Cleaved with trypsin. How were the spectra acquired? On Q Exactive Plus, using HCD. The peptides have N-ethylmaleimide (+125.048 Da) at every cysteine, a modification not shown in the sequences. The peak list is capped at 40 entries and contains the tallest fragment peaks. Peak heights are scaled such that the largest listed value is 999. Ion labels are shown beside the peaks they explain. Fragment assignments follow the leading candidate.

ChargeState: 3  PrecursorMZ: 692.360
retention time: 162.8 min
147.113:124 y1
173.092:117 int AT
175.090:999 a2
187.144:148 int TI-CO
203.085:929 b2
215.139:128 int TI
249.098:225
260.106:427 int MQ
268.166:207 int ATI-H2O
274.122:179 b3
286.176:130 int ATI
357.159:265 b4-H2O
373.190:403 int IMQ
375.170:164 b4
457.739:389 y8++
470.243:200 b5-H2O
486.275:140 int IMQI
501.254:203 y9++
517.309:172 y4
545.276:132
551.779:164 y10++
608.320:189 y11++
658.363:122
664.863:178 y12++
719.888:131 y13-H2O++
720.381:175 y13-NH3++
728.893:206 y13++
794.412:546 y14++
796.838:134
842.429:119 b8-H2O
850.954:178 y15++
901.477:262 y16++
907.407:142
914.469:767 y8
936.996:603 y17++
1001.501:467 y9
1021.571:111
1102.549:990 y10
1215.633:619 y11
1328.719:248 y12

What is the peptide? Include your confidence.
- AMATIMQIITSPNADNKQK - 99%